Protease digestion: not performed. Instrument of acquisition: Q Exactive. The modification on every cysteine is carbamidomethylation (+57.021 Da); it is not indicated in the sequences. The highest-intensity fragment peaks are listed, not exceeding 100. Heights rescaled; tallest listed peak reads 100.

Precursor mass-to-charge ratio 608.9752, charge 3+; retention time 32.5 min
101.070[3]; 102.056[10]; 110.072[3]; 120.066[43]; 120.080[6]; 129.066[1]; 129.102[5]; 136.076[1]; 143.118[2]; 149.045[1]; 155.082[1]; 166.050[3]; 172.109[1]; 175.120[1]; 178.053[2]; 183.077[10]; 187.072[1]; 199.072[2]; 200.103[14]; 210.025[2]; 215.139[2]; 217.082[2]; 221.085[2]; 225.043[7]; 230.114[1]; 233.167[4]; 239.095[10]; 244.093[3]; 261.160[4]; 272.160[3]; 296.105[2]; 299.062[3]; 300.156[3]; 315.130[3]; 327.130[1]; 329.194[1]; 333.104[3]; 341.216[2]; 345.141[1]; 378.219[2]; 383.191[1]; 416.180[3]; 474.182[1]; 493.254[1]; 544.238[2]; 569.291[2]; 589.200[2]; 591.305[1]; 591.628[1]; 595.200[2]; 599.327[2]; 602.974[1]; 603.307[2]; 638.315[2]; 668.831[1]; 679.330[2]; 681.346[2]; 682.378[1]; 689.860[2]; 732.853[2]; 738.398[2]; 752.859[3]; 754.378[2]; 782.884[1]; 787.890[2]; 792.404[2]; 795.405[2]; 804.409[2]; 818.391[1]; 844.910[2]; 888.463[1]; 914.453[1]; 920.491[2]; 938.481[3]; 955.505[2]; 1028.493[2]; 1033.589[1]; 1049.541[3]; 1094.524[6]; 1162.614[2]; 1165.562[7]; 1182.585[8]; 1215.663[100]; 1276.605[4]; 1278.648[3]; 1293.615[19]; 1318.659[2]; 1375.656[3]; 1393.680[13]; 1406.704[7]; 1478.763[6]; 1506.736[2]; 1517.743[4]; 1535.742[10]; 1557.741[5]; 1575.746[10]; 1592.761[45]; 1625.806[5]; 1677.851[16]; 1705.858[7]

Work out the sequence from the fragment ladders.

The neutral mass of the precursor (m/z 608.9752, 3+) is 1823.904 Da.

Reading from the N-terminal end, the b series starts at a proton (1.007):
b2 200.103: +199.096 = a gap, perhaps A + Q
b3 315.130: +115.027 = D
b4 416.180: +101.050 = T
b5 544.238: +128.058 = Q
b? 914.453: +370.215 = a gap, left open
b? 1028.493: +114.040 = N
b? 1165.562: +137.069 = H
b? 1293.615: +128.053 = Q
b? 1406.704: +113.089 = L/I
b? 1535.742: +129.038 = E
b? 1592.761: +57.019 = G
b? 1705.858: +113.097 = L/I
Step from the final b ion to the whole peptide (MH+ - H2O): 101.04 = T

That gives (199.096 Da)DTQ(370.215 Da)NHQLEGLT; these steps do not settle the rest. Any L could be I.

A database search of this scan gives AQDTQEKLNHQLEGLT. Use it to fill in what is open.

AQ accounts for the 199.096 gap (calc. 199.096).
EKL accounts for the 370.215 gap (calc. 370.222).
Whole peptide: calculated 1823.901 Da, measured 1823.904.

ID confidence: 99%
Marked peaks:
| m/z | ion |
|---|---|
| 120.07 | y1 |
| 1625.81 | y14 |
| 200.10 | b2 |
| 315.13 | b3 |
| 416.18 | b4 |
| 544.24 | b5 |
| 914.45 | b8 |
| 1028.49 | b9 |
| 1165.56 | b10 |
| 1293.62 | b11 |
| 1406.70 | b12 |
| 1535.74 | b13 |
| 1592.76 | b14 |
| 1705.86 | b15 |
| 102.06 | y1-H2O |
| 215.14 | y2-H2O |
| 272.16 | y3-H2O |
| 804.41 | y14-H2O^2+ |
| 183.08 | b2-NH3 |
| 1276.61 | b11-NH3 |
| 638.32 | b11-H2O^2+ |
| 1517.74 | b13-H2O |
| 1575.75 | b14-NH3 |
| 787.89 | b14-H2O^2+ |
| 844.91 | b15-NH3^2+ |
| 172.11 | a2 |
| 1677.85 | a15 |
| 602.97 | precursor-H2O^3+ |
| 603.31 | precursor-NH3^3+ |
| 187.07 | EG internal |
| 199.07 | DT-H2O internal |
| 217.08 | DT internal |
| 230.11 | TQ internal |
| 244.09 | QD internal |
| 300.16 | LEG internal |
| 327.13 | QDT-H2O internal |
| 345.14 | QDT internal |
| 474.18 | DTQE internal |
| 493.25 | LNHQ internal |
| 101.07 | immonium Q |
| 110.07 | immonium H |